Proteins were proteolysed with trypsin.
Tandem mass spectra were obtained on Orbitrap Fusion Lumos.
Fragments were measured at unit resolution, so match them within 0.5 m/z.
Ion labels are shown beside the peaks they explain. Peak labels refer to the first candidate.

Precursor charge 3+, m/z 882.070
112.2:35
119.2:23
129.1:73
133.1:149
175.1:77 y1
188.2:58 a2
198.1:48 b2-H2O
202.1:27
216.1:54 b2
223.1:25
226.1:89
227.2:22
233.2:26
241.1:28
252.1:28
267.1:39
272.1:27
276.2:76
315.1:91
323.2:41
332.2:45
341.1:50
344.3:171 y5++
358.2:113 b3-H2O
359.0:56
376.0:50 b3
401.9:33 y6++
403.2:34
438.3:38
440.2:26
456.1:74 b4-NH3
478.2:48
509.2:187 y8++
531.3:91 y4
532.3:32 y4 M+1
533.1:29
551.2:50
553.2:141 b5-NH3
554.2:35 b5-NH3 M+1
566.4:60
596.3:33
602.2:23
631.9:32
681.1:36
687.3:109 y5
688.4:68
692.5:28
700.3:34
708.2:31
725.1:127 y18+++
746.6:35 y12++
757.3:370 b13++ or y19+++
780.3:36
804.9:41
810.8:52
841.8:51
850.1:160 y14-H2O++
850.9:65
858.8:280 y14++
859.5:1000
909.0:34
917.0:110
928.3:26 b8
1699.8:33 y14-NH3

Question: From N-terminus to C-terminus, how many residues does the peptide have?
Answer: It has 22 residues.

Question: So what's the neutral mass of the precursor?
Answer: Multiplying (m/z − 1.00728) by 3 gives a neutral mass of 2643.188 Da.

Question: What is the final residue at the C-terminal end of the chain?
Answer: R, that is, arginine.

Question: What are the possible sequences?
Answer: NTC[+57.0215]PPKDDPQVMEDKSDRPVC[+57.0215]R
Reliability: very strong, 99%